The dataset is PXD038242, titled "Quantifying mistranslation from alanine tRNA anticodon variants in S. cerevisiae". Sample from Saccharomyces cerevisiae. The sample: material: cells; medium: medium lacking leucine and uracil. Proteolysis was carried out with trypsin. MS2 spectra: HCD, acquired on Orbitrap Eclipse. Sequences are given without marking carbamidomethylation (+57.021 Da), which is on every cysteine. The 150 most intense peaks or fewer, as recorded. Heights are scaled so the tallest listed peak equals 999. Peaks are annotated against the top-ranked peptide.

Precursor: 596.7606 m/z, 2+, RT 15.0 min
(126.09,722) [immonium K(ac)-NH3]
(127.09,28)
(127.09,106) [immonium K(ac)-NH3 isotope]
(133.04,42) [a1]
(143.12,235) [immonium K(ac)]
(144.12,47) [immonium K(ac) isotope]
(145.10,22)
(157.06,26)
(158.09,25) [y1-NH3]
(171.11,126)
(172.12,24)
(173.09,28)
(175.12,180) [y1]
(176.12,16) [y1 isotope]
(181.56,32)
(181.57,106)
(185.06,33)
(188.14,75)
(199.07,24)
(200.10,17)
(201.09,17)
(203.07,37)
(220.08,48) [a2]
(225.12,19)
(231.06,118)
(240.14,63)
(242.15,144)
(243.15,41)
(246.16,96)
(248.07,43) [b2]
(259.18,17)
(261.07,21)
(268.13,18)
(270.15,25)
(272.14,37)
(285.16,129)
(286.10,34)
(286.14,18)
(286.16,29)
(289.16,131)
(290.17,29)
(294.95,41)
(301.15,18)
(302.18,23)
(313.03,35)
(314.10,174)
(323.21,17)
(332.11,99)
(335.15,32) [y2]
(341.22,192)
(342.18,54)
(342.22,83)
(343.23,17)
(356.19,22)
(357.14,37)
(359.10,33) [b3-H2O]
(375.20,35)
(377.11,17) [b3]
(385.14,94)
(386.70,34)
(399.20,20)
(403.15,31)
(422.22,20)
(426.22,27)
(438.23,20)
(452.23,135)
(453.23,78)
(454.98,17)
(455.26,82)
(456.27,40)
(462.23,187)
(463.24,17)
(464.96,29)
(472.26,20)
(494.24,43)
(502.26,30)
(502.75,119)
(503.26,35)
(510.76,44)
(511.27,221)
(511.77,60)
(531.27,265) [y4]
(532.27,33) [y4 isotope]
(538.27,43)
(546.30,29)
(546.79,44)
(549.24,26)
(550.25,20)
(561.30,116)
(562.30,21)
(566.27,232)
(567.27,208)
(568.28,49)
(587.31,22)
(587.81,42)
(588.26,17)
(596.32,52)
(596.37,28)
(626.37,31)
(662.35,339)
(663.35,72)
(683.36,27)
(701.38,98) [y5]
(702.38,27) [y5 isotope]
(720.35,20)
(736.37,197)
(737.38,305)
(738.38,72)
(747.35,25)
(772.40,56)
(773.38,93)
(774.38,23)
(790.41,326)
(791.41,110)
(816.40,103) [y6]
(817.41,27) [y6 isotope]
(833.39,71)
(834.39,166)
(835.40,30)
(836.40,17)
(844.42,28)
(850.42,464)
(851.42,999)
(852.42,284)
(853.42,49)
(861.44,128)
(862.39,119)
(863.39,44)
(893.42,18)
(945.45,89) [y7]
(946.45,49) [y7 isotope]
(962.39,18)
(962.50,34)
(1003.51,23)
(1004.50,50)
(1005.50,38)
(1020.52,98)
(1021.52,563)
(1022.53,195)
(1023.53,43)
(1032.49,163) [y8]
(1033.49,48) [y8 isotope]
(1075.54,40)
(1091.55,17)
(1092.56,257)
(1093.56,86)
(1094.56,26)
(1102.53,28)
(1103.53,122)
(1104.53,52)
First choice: CSEDK[Acetyl]PVCR
Certainty: fairly high, 90%
Modifications: acetylation on K5
Molecular formula: C46H77N15O18S2
Calculated monoisotopic mass: 1191.5012 Da
Precursor error: +4.5 ppm
Source protein: Transcriptional activator protein UGA3 (UGA3, P26370)
Organism: Saccharomyces cerevisiae
Order taken from the database: P6-V7
Probably co-isolated: DDTAQTVSEAR, charge 2, m/z 596.78; its peaks: 231.06 (b2); 246.16 (y2); 332.11 (b3); 375.20 (y3); 403.15 (b4); 462.23 (y4); 561.30 (y5); 662.35 (y6); 790.41 (y7); 861.44 (y8); 962.50 (y9)